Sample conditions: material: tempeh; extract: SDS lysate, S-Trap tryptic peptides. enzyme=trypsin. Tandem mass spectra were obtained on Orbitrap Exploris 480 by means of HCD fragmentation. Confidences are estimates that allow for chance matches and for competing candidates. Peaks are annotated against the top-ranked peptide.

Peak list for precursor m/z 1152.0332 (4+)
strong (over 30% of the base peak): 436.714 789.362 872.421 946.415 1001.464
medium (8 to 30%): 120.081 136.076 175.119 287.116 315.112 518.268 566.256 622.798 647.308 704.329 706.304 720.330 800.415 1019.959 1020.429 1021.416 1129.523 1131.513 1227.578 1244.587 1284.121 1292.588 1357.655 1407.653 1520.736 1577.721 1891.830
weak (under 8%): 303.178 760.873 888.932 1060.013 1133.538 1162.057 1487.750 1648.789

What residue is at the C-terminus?
That is arginine (R).

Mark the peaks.
mz,ion
872.42,y7
946.42,y16 2+
436.71,y7 2+
789.36,y13 2+
1001.46,y8
1244.59,b11
1129.52,y9
1577.72,y13
720.33,b6
566.26,b10 2+
315.11,int(PGC[Carbamidomethyl])
518.27,y4
704.33,b12 2+
1520.74,b13
1131.51,b10
136.08,Y immonium
1019.96,y17 2+
1292.59,y10
1407.65,b12
622.80,b11 2+
120.08,F immonium
647.31,y5
1357.66,b24 2+
1227.58,b22 2+
1284.12,b23 2+
1891.83,y16
706.30,int(PSTYQE)
175.12,y1
1133.54,b20 2+
1060.01,b19 2+
1648.79,b14
1162.06,b21 2+
303.18,y2
760.87,b13 2+
888.93,b15 2+

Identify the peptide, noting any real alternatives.
RPSYTN[Deamidated]GPQEIYIQQGN[Deamidated]GIFGMIFPGC[Carbamidomethyl]PSTYQEPQESQQR (90%)

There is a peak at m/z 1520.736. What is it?
The signal at m/z 1520.736 is annotated b13: the first 13 residues (RPSYTNGPQEIYI), charge 1+.

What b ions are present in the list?
b6, b10, b11, b12, b13, b14, b15, b19, b20, b21, b22, b23 and b24.